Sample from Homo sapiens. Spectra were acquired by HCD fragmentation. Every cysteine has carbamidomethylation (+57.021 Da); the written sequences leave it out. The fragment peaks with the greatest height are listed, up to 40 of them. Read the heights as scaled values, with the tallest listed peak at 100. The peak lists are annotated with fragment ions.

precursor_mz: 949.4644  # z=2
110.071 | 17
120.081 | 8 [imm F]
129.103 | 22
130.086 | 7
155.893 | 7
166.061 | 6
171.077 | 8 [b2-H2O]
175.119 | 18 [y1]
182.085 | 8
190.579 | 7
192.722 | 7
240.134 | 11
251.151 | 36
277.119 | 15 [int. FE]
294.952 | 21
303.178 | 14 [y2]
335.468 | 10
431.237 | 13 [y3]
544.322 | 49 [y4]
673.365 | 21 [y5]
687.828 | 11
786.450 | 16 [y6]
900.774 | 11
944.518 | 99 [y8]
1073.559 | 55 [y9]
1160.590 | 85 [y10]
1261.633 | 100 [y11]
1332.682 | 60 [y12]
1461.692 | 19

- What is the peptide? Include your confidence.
  1. TSTFEATSEGTLELQQR	0.99

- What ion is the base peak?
  The signal at m/z 1261.633 corresponds to y11, namely the last 11 residues (TSEGTLELQQR), charge 1+.